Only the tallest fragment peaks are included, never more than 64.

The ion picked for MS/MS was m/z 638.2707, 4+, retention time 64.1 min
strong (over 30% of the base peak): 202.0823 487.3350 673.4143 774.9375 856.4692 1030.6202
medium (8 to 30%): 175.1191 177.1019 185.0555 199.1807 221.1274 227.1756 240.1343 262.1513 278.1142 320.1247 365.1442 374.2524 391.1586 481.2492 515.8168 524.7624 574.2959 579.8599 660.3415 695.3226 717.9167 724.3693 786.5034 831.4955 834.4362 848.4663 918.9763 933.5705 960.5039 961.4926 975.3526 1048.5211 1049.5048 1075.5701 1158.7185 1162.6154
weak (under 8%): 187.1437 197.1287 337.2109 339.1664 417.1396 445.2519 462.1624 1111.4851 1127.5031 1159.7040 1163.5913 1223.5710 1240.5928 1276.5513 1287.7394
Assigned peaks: y1 175.1191, y2 262.1513, y11++ 695.3226, b8 975.3526, y9-H2O 1111.4851, y10 1276.5513
Proposed peptide: HEMDFDAEWLFENHDEKDSR
Estimated probability: 90%
Alternative assignments: none close
Modifications: none; Molecular formula: C110H152N30O39S; Calculated monoisotopic mass: 2549.0554 Da; Intensity explained: 8%; Backbone bonds with an ion: 5 of 19; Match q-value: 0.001; Source protein: Activity-dependent neuroprotector homeobox protein (Adnp, Q9Z103); Location: 835-854; Observed mass: 2549.054 Da; Residues the ladder does not order: H1-E8, F11-D18

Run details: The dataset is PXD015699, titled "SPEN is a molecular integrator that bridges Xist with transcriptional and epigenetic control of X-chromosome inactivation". The sample material stems from Mus musculus. Proteolysis: trypsin. Setup: Q Exactive HF-X, HCD.